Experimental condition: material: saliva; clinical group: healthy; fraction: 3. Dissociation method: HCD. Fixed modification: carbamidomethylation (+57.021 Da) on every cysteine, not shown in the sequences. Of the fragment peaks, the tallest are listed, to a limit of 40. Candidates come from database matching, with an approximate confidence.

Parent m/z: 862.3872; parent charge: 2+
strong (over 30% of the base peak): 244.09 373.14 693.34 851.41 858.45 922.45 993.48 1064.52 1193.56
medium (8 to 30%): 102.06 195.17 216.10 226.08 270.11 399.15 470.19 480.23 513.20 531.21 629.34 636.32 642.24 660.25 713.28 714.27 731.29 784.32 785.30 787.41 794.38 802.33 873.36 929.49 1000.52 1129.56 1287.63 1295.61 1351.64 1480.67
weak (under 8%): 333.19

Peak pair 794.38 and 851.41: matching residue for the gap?
A residue mass of 57.02, that of glycine (G), matches the observed gap of 57.03.

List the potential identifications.
NEEGTEAAAGTGGVM(ox)TGR
Match probability: 99%

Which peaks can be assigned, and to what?
y9 (851.41), y10 (922.45), y11 (993.48), y12 (1064.52), b2 (244.09), y7 (693.34), y10-CH4SO (858.45), b3 (373.14), y13 (1193.56), y11-CH4SO (929.49), y12-CH4SO (1000.52), y15 (1351.64), y9-CH4SO (787.41), a2 (216.10), y8 (794.38), b6-H2O (642.24), b5-H2O (513.20), y15-CH4SO (1287.63), y13-CH4SO (1129.56), b8-NH3 (785.30), y6 (636.32), b7-NH3 (714.27), b7-H2O (713.28), b7 (731.29), y4 (480.23), b2-H2O (226.08), E immonium (102.06), b8-H2O (784.32), b5 (531.21), y16 (1480.67), b6 (660.25), y7-CH4SO (629.34), b8 (802.33), b9 (873.36), y3 (333.19)

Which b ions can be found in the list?
b2, b3, b5, b6, b7, b8 and b9.

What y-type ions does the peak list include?
y3, y4, y6, y7, y8, y9, y10, y11, y12, y13, y15 and y16.

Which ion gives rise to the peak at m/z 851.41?
It is y9 at m/z 851.41: the last 9 residues (GTGGVMTGR), charge 1+.

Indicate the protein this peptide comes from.
Plasminogen activator inhibitor 2 (SERPINB2, P05120), residues 363 to 380.